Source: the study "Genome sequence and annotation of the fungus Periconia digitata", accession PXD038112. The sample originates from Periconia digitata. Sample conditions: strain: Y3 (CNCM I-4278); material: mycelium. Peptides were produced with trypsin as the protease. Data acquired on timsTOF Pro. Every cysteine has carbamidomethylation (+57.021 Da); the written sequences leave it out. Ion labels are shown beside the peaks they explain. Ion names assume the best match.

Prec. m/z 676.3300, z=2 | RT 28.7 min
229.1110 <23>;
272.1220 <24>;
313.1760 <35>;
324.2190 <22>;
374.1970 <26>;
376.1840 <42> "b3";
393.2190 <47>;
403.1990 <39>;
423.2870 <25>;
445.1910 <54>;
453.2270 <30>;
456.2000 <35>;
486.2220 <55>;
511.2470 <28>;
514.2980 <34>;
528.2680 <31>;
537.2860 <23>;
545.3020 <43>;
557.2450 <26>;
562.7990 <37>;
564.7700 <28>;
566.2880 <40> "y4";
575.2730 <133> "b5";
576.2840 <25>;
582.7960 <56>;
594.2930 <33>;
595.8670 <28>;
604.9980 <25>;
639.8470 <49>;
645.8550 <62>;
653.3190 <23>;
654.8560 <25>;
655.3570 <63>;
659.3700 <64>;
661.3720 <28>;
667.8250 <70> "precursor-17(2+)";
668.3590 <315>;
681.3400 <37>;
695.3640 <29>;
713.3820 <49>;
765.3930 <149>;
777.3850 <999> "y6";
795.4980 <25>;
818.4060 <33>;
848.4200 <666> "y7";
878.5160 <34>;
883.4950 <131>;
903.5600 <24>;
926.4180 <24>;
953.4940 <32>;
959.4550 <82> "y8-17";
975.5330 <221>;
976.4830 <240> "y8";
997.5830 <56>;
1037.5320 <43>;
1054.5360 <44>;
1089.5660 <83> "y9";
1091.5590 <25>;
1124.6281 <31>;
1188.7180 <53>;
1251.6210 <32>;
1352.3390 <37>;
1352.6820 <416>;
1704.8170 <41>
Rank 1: FDLQAPNEYVR
Match confidence: 99%
Lower-ranked matches: none close
Molecular formula: C61H90N16O19
Mass error: -8.4 ppm
Cleavages seen: 5 of 10
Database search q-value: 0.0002
From protein: Coatomer subunit beta (PDIGIT_LOCUS931, A0A9W4U2C7)
Protein positions: 107-117
Observed mass: 1350.645 Da